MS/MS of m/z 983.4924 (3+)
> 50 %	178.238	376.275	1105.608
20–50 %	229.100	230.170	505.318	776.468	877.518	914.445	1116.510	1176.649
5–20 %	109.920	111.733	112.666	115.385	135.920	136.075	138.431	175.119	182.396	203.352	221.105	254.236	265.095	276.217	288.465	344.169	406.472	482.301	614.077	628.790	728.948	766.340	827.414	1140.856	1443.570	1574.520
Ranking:
1) [TMT6plex]-YLSSM[Oxidation]SSDGTQEGAIAPMTGTIEK[TMT6plex], probability 0.90
Precursor mass error: -0.2 ppm; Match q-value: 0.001; Residues the ladder does not order: Y1-M5, S7-D8, G9-I15, P17-M18, G20-I22
Peak identities:
136.075 → immonium Y
229.100 → internal PM
230.170 → intact tag
376.275 → y1
505.318 → y2
776.468 → y5
827.414 → b5
877.518 → y6
914.445 → b6
1105.608 → y8
1116.510 → b8
1176.649 → y9

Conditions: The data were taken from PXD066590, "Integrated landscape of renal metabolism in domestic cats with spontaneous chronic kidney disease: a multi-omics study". Organism: Felis catus. The sample: material: kidney cortex. The sample was digested using trypsin. The instrument in this experiment was Orbitrap Fusion Lumos.